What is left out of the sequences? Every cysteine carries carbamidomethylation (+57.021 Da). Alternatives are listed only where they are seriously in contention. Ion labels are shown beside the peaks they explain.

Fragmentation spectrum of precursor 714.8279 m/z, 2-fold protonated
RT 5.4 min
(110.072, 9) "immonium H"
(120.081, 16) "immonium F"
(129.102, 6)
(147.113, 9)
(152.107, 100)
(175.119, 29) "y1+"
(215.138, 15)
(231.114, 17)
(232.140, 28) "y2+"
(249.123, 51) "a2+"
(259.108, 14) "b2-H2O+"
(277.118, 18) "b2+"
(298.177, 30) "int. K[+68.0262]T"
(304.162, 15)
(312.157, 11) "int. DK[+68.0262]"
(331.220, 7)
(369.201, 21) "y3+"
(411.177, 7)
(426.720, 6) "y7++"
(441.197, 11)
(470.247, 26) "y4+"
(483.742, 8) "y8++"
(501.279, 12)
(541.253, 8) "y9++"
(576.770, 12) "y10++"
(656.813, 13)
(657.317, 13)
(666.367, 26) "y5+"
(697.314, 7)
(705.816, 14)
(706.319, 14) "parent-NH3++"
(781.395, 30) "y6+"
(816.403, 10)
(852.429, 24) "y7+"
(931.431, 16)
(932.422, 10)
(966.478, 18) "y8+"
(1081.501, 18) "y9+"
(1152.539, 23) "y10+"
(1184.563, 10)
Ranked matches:
#1 EFADNADK[+68.0262]THGR, probability 99%
Modified residues: crotonylation on K8
Calculated monoisotopic mass: 1427.6430 Da
Precursor error: -1.2 ppm
Intensity explained: 60%
Cleavages seen: 10 of 11
From protein: Respiratory nitrate reductase 1 alpha chain (narG, P09152)
Organism: Escherichia coli
Order not fixed by the main ion series: E1-F2

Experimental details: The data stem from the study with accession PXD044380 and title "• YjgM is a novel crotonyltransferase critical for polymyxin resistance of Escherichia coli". The biological material was derived from Escherichia coli. Sample details: material: whole-cell protein; genotype: wild type; extract: crotonyl-lysine peptide enrichment. The peptides result from digestion with trypsin. Instrument used: Q Exactive. Fragmentation used: HCD.